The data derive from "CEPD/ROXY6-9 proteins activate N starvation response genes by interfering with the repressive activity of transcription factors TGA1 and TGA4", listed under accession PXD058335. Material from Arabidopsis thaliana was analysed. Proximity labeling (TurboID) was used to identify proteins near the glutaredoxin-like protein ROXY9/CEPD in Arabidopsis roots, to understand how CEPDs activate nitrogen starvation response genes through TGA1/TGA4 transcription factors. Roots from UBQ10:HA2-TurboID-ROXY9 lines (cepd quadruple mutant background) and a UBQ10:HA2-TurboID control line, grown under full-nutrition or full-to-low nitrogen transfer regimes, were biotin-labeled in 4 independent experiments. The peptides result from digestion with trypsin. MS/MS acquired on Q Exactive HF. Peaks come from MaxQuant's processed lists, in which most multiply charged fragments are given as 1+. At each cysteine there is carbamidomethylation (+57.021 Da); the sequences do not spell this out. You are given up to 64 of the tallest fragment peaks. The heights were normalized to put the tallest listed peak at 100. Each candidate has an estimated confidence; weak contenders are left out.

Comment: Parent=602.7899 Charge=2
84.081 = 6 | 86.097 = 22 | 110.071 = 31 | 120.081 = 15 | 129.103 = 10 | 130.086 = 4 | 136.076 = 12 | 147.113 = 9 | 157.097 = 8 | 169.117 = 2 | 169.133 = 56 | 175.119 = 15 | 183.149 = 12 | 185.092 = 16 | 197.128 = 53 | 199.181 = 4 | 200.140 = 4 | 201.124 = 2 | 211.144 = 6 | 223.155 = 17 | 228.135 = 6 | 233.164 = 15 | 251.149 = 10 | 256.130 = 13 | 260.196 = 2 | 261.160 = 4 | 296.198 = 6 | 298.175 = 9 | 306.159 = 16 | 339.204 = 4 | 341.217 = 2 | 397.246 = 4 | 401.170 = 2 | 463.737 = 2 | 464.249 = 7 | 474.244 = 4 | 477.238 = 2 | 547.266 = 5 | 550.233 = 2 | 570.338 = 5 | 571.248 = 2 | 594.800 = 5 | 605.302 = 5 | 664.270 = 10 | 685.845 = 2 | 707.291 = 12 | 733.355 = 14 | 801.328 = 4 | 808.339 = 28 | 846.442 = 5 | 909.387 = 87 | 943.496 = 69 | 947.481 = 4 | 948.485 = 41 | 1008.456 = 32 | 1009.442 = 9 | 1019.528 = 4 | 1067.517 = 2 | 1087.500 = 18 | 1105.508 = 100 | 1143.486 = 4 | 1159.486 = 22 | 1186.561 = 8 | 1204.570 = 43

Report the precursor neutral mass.
In daltons, 1203.565, from (m/z − 1.00728) × 2.

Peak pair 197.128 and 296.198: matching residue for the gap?
It works out to 99.070, which fits valine (V) (residue mass 99.068).

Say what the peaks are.
y1+ 175.119 | y4+ 547.266 | y5+ 707.291 | y6+ 808.339 | y7+ 909.387 | y8+ 1008.456 | y9+ 1105.508 | b2+ 197.128 | b3+ 296.198 | b4+ 397.246 | y9-H2O+ 1087.500 | a2+ 169.133 | precursor+ 1204.570 | int(VT) 201.124 | int(PVT) 298.175

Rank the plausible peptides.
VPVTTCAWDR - near certain, 99%

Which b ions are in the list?
b2, b3 and b4.

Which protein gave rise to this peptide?
Uncharacterized protein (AXX17_At2g15630, A0A178W283), residues 329 to 338 (shared; other genes: 3).

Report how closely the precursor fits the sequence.
Against the calculated m/z of 602.7926, the error is -4.5 ppm.